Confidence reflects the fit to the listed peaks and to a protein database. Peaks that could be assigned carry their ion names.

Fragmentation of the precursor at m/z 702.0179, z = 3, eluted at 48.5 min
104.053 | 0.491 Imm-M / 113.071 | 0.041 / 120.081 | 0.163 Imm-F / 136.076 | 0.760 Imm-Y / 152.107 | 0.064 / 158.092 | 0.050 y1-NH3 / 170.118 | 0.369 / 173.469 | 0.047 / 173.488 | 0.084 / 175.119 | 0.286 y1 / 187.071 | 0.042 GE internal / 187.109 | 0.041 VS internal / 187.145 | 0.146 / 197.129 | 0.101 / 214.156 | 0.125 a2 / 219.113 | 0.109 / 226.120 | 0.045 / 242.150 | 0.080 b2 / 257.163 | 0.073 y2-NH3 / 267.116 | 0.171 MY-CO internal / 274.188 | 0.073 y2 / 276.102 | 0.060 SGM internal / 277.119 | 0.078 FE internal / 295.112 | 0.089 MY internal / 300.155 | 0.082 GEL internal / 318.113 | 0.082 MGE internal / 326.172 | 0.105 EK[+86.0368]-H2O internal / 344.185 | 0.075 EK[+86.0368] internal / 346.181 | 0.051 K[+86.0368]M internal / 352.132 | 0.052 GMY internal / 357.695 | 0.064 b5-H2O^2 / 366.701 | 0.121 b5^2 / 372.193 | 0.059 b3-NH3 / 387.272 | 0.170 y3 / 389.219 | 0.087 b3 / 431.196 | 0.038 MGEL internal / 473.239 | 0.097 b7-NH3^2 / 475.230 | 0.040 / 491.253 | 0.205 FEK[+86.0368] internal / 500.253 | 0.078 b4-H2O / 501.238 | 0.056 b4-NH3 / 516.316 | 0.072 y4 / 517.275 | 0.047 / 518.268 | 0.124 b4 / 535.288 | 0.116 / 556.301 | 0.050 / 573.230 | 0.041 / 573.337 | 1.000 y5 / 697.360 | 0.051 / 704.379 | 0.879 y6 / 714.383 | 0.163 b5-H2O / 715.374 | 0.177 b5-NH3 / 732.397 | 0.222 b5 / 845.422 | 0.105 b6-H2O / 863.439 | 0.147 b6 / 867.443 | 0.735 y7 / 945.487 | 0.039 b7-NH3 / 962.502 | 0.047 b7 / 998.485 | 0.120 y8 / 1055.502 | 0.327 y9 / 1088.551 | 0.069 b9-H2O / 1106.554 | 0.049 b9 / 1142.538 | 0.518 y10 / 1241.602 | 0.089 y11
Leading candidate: QLFEK[+86.0368]MVSGMYMGELVR
Estimated probability: 0.90
Other candidates: nothing close
Modifications: hydroxyisobutyrylation on K5
Chemical formula: C93H150N22O27S3
Mass error: +5.5 ppm
Share of listed intensity explained: 87%
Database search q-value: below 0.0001
Protein: Hexokinase-1 (Hk1, P17710)
Location: 347-363
Taxon: Mus musculus
Precursor neutral mass: 2103.032 Da
Stretches of unproven order: Q1-L2

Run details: The sample originates from Mus musculus. Protease used: trypsin. The instrument in this experiment was Q Exactive Plus; ions were fragmented by HCD.